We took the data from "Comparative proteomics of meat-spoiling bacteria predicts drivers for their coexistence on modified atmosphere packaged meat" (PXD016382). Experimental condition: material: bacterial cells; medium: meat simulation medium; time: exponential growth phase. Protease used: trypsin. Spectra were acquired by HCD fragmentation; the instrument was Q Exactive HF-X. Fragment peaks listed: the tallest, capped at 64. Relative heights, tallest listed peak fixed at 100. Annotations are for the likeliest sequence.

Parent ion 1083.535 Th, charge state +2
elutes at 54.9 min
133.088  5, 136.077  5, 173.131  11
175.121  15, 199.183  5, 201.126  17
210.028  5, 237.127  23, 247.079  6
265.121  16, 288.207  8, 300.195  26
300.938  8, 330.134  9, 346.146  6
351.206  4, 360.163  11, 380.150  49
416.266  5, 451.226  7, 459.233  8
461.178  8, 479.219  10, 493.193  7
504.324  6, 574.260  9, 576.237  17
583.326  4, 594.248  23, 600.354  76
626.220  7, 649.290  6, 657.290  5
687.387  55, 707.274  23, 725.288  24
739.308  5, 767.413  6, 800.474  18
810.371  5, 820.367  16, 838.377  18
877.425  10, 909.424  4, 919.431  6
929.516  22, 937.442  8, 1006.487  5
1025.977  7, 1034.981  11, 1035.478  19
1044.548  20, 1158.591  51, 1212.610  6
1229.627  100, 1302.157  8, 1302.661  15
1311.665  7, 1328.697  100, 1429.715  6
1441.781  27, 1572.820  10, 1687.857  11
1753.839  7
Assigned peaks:
  175.12 y1
  288.21 y2
  416.27 y3
  600.35 y5
  687.39 y6
  800.47 y7
  929.52 y8
  1044.55 y9
  1158.59 y10
  1229.63 y11
  1328.70 y12
  1441.78 y13
  1572.82 y14
  1687.86 y15
  265.12 b2
  380.15 b3
  479.22 b4
  594.25 b5
  725.29 b6
  838.38 b7
  937.44 b8
  583.33 y5-NH3
  1212.61 y11-NH3
  1311.67 y12-NH3
  576.24 b5-H2O
  707.27 b6-H2O
  820.37 b7-H2O
  919.43 b8-H2O
  237.13 a2
  451.23 a4
  173.13 int(LS-CO)
  201.13 int(LS)
  247.08 int(DM)
  330.13 int(DVD)
  346.15 int(VDM)
  360.16 int(DMI)
  459.23 int(VDMI)
  461.18 int(DVDM)
  136.08 immonium Y
Best match: TYDVDMIVANDELSPSQIR
Assignment confidence: confident
Mods: none
Intensity explained: 81%
Cleavages seen: 16 of 18